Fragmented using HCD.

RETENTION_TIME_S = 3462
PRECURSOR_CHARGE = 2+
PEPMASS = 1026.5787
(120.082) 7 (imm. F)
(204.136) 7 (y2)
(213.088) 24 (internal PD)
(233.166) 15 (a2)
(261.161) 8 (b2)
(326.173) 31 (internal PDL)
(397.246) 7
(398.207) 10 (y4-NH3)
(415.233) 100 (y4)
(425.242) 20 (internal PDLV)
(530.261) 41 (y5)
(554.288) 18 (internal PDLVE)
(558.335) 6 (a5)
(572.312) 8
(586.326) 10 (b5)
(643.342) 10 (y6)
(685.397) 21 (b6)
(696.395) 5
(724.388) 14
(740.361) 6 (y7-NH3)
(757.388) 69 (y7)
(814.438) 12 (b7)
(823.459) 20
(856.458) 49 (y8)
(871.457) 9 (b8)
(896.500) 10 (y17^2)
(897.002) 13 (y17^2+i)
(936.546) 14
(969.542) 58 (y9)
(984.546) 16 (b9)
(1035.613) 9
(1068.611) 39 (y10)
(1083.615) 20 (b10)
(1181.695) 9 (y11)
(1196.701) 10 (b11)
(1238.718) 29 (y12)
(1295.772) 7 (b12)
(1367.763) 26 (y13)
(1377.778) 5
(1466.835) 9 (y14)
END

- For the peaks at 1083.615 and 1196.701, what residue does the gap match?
  The match is leucine or isoleucine (L/I): gap 113.086, residue mass 113.084.

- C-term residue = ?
  K, that is, lysine.

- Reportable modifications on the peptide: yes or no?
  No, none to report.

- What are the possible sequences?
  - IFPDLVEGLVLVNIDPNGK - very strong, 99%

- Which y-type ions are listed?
  y2, y4, y5, y6, y7, y8, y9, y10, y11, y12, y13, y14 and y17.

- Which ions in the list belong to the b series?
  b2, b5, b6, b7, b8, b9, b10, b11 and b12.

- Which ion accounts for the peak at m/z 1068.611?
  m/z 1068.611 is due to y10, that is, the last 10 residues (VLVNIDPNGK), charge 1+.

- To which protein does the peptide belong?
  Protein NDRG4 (NDRG4, Q9ULP0), residues 126 to 144.